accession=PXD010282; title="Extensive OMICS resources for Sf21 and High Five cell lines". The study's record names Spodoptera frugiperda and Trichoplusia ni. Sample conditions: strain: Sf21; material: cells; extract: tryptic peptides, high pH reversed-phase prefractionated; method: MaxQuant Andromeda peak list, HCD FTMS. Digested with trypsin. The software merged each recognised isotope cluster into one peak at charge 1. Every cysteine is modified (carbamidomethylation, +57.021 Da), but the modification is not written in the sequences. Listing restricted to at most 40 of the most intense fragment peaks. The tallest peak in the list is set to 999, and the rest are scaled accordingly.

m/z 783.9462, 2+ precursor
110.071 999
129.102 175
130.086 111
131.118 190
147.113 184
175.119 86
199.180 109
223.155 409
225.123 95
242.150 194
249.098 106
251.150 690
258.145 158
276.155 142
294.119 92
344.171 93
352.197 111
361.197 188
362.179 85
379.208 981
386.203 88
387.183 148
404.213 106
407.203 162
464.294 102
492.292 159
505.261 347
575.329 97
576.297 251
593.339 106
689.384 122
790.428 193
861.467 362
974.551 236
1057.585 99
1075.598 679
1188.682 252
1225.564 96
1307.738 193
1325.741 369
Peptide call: LQHLTIATLATQEK
Reliability: 0.99
Also possible: nothing close
Modified residues: none
Formula: C69H119N19O22
Precursor mass error: +0.1 ppm
Bonds covered: 12 of 13
Precursor neutral mass: 1565.878 Da
Order not shown by the fragments: L1-Q2
Fragment annotation:
110.071 999 immonium H
129.102 175 y1-H2O
130.086 111 y1-NH3
131.118 190 ?
147.113 184 y1
175.119 86 ?
199.180 109 ?
223.155 409 internal HL-CO
225.123 95 b2-NH3
242.150 194 b2
249.098 106 ?
251.150 690 internal HL
258.145 158 y2-H2O
276.155 142 y2
294.119 92 ?
344.171 93 ?
352.197 111 internal HLT
361.197 188 b3-H2O
362.179 85 b3-NH3
379.208 981 b3
386.203 88 y3-H2O
387.183 148 y3-NH3
404.213 106 y3
407.203 162 ?
464.294 102 a4
492.292 159 b4
505.261 347 y4
575.329 97 b5-H2O
576.297 251 y5
593.339 106 b5
689.384 122 y6
790.428 193 y7
861.467 362 y8
974.551 236 y9
1057.585 99 y10-H2O
1075.598 679 y10
1188.682 252 y11
1225.564 96 ?
1307.738 193 y12-H2O
1325.741 369 y12